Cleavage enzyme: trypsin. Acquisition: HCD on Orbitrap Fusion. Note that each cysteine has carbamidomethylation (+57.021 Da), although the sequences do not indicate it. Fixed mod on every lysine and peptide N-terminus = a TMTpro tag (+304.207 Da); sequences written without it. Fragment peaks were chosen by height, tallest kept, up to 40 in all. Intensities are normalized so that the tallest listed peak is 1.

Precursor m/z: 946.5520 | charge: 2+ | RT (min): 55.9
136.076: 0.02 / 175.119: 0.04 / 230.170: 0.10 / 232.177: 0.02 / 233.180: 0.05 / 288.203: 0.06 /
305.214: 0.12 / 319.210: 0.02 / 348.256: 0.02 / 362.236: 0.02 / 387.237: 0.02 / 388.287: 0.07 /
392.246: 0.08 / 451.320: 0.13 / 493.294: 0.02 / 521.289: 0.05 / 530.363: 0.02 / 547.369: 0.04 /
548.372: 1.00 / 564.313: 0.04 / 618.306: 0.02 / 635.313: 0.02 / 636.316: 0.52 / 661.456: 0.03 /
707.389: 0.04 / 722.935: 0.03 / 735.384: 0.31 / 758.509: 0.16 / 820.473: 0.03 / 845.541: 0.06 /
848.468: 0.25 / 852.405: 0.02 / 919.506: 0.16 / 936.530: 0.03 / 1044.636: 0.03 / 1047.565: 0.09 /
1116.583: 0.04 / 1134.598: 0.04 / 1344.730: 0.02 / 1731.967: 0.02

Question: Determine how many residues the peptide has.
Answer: Peptide length = 12 residues.

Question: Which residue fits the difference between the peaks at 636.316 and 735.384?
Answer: The gap amounts to 99.068; the matching residue is valine (V) at residue mass 99.068.

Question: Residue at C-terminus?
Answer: K (lysine).

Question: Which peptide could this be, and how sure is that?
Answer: SEDVLAQSPLPK (99%)

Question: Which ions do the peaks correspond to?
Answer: 305.214 is whole tag; 392.246 is b(1); 451.320 is y(1); 493.294 is a(2); 521.289 is b(2); 530.363 is y(2)-H2O; 548.372 is y(2); 618.306 is b(3)-H2O; 636.316 is b(3); 661.456 is y(3); 707.389 is a(4); 735.384 is b(4); 758.509 is y(4); 820.473 is a(5); 845.541 is y(5); 848.468 is b(5); 919.506 is b(6); 1044.636 is y(7); 1047.565 is b(7); 1116.583 is b(8)-H2O; 1134.598 is b(8); 1344.730 is b(10)

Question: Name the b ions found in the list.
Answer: b1, b2, b3, b4, b5, b6, b7, b8 and b10.

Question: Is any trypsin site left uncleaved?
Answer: No, none.